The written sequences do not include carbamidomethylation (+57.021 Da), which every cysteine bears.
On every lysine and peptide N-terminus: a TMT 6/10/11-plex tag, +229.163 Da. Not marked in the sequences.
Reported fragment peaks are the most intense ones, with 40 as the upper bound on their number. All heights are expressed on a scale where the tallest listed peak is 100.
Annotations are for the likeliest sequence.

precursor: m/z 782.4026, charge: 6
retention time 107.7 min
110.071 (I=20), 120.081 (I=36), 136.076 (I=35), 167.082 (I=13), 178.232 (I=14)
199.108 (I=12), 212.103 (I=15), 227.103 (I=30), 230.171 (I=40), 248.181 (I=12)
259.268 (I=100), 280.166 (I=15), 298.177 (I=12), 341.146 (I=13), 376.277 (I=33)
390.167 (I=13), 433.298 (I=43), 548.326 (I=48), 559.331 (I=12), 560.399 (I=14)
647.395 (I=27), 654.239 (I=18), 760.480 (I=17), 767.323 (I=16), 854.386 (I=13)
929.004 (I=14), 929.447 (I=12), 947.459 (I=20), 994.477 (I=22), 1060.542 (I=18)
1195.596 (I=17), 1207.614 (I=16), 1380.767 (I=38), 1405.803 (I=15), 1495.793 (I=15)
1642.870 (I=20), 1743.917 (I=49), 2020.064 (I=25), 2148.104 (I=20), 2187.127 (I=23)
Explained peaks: 376.277 = y1+; 433.298 = y2+; 548.326 = y3+; 647.395 = y4+; 760.480 = y5+; 559.331 = b3+; 947.459 = b7+; 1060.542 = b8+; 1207.614 = b9+; 929.447 = b7-H2O+; 280.166 = int PSL-H2O; 298.177 = int PSL; 341.146 = int PEN; 120.081 = immonium F; 136.076 = immonium Y; 230.171 = whole tag
Ranking:
* TIN[Deamidated]EDGSLFYPSAPENPSPSLPNPSIVPAFCGETILVN[Deamidated]GK, weak
Observed mass: 4688.372 Da

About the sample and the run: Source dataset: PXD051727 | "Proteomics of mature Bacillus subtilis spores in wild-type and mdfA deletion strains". Species sampled: Bacillus subtilis PY79. Digest: trypsin. Instrument used: Orbitrap Fusion.